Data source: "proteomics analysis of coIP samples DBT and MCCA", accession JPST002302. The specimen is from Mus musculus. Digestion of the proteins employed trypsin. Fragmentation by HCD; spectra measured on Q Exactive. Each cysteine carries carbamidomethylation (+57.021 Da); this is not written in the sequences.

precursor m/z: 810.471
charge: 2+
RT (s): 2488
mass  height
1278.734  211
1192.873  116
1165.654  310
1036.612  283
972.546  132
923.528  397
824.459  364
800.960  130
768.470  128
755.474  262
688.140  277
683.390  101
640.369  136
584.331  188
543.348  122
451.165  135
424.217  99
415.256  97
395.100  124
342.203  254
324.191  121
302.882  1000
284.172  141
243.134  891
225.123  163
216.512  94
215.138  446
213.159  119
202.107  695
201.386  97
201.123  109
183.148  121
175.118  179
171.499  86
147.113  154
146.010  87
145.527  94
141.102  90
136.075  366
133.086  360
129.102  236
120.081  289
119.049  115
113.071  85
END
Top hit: EIVLELVAQVLEHK
Match probability: 99%
Elemental formula: C74H126N18O22 | Calculated mass: 1618.9294 Da | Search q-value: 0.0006 | Protein: Calsequestrin-2 (Casq2, O09161) | Precursor neutral mass: 1618.927 Da
Marked peaks: {"147.113": "y1", "284.172": "y2", "824.459": "y7", "923.528": "y8", "1036.612": "y9", "1165.654": "y10", "1278.734": "y11", "243.134": "b2", "342.203": "b3", "584.331": "b5", "129.102": "y1-18", "225.123": "b2-18", "324.191": "b3-18", "215.138": "a2"}